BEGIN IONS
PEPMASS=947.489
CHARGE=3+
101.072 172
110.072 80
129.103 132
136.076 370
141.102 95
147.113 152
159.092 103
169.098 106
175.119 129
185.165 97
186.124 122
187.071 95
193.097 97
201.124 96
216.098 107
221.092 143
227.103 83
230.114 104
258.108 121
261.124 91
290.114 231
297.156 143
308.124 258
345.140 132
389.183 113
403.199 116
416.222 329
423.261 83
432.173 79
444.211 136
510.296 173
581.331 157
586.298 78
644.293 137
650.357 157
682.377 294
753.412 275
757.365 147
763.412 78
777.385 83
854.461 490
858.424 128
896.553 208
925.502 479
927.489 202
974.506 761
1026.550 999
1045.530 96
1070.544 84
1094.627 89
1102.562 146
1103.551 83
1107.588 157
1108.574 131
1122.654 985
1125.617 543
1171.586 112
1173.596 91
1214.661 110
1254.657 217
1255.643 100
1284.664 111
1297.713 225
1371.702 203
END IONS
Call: ADSGLEALK[+57.0215]QTLSSQEVTATATASYLK (0.70); else none of these (0.30)
Measured neutral mass: 2839.445 Da
Matched peaks:
mz,ion
147.113,y(1)+
423.261,y(3)+
510.296,y(4)+
581.331,y(5)+
682.377,y(6)+
753.412,y(7)+
854.461,y(8)+
925.502,y(9)+
1026.550,y(10)+
1125.617,y(11)+
1254.657,y(12)+
187.071,b(2)+
444.211,b(5)+
644.293,b(7)+
757.365,b(8)+
1070.544,b(10)+
1171.586,b(11)+
586.298,b(11)++
1284.664,b(12)+
1371.702,b(13)+
858.424,b(16)++
129.103,y(1)-H2O+
1107.588,y(11)-H2O+
1108.574,y(11)-NH3+
201.124,internal LS
216.098,internal SQ
230.114,internal QT
258.108,internal QE
345.140,internal SQE
432.173,internal SSQE
101.072,imm. Q
136.076,imm. Y

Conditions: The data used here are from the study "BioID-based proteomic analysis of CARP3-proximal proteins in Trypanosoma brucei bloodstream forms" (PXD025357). Taxonomy: Trypanosoma brucei. The sample: material: cells; time: bloodstream form. enzyme=trypsin. Spectra were acquired on Q Exactive. Peaks come from MaxQuant's processed lists, in which most multiply charged fragments are given as 1+.